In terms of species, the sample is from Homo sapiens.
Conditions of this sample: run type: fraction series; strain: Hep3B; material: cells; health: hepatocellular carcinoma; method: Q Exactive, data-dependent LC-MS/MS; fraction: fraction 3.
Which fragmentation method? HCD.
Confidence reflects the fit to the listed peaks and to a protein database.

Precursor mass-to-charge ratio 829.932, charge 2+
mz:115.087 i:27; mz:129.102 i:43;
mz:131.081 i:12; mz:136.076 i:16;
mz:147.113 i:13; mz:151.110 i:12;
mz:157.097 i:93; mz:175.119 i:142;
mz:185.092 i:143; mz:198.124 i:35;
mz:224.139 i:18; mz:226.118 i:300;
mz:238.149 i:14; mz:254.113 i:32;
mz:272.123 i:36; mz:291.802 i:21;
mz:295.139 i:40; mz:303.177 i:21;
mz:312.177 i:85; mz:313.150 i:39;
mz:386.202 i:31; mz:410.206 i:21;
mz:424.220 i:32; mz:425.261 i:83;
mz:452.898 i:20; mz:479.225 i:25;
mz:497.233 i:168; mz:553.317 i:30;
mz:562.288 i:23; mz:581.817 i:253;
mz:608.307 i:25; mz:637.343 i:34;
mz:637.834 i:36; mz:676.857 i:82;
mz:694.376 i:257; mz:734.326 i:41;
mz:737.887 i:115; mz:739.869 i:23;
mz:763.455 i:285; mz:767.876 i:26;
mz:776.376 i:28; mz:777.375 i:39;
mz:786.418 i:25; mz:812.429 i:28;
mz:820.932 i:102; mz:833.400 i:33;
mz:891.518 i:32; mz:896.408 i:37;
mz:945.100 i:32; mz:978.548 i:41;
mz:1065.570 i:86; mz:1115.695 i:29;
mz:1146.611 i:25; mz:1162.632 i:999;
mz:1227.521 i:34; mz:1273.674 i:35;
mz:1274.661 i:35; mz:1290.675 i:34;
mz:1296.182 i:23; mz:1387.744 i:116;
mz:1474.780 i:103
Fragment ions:
175.119 → y1
312.177 → y2
425.261 → y3
553.317 → y4
763.455 → y6
891.518 → y7
978.548 → y8
1065.570 → y9
1162.632 → y10
581.817 → y10^2+
1290.675 → y11
1387.744 → y12
694.376 → y12^2+
1474.780 → y13
737.887 → y13^2+
786.418 → y14^2+
185.092 → b2
272.123 → b3
497.233 → b5
896.408 → b9
1273.674 → y11-17
637.343 → y11-17^2+
254.113 → b3-18
479.225 → b5-18
157.097 → a2
820.932 → precursor-18^2+
198.124 → int. PQ-28
226.118 → int. PQ
295.139 → int. SPQ-18
313.150 → int. SPQ
Putative peptide: SPSPQPSSQPLQIHR
Conf.: 99%
Modified residues: none | Formula: C71H115N23O23 | Explained intensity: 81% | Bond coverage: 13 of 14 | From protein: Echinoderm microtubule-associated protein-like 4 (EML4, Q9HC35) | Position in protein: 144-158 | Measured neutral mass: 1657.849 Da